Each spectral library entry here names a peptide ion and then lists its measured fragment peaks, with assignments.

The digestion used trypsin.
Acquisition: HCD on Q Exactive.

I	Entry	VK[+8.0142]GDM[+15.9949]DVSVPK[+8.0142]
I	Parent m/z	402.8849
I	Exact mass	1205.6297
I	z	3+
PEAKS
101.072	12.6;
102.056	5.5;
108.119	4.8;
110.072	5.5;
120.081	70.1;
129.066	4.1;
129.103	4.9;
136.076	23.6;
136.113	2.6;
137.104	12.9;
137.117	100.0 [y1-H2O];
143.118	3.1;
147.114	2.4;
155.127	28.1 [y1];
159.113	10.8;
173.129	5.4;
175.119	2.2;
185.128	16.1;
185.165	2.6;
187.108	7.5;
194.139	7.8;
197.129	2.5;
201.124	4.0;
204.621	2.4 [b4++];
207.113	19.3;
219.150	16.9;
234.170	14.1 [y2-H2O];
235.145	2.8;
236.186	4.5 [b2];
246.141	4.9;
251.179	2.5;
252.180	91.3 [y2];
263.071	2.3;
265.119	2.3;
267.662	3.7;
302.195	7.1;
303.654	2.9;
320.093	3.3 [int. GDM[+15.9949]];
335.651	3.4 [b6++];
339.192	3.8;
351.248	3.6 [y3];
358.213	3.2;
369.712	6.6;
371.187	2.3;
383.865	5.1;
392.201	4.9;
408.234	4.1 [b4];
414.232	3.3;
435.118	2.9 [int. GDM[+15.9949]D];
438.282	15.4 [y4];
491.270	2.8 [b5-CH4SO];
507.229	3.6;
510.295	6.2;
510.779	2.2;
513.302	3.5;
555.279	2.6;
558.271	17.2;
567.347	3.1;
568.354	6.5;
571.229	5.8;
606.299	5.4 [b6-CH4SO];
657.340	3.9;
670.296	12.5 [b6];
738.414	12.6
//
Reliability: 99%